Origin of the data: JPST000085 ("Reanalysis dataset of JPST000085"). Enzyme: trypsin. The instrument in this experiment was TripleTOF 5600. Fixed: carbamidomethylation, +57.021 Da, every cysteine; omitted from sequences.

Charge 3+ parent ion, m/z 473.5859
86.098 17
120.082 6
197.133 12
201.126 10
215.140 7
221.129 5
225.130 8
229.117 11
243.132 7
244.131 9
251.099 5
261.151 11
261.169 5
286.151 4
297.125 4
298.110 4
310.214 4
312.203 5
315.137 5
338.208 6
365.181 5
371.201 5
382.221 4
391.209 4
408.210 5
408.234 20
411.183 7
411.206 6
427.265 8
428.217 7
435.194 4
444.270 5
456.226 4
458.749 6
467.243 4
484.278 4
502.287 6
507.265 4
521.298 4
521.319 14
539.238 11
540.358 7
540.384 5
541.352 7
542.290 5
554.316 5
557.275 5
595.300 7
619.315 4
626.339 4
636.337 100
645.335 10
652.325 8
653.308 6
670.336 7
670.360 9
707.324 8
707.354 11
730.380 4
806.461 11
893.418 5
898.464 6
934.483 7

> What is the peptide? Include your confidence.
EIIEQGIDLFNK
Assignment confidence: strong

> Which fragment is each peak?
86.10 -> immonium L/I, 120.08 -> immonium F, 215.14 -> a2+, 229.12 -> internal ID, 243.13 -> b2+, 244.13 -> y2-NH3+, 261.15 -> y2+, 338.21 -> b3-H2O+, 458.75 -> y8-H2O++, 467.24 -> b4-H2O+, 521.30 -> y4+, 595.30 -> b5-H2O+, 619.32 -> y5-NH3+, 636.34 -> y5+, 652.33 -> b6-H2O+, 653.31 -> b6-NH3+, 670.34 -> b6+, 898.46 -> b8+, 934.48 -> y8+

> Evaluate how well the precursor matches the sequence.
The theoretical value, m/z 473.5890, yields a relative error of -6.6 ppm.

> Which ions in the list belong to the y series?
y2, y4, y5 and y8.

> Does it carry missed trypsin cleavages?
Missed sites: 0.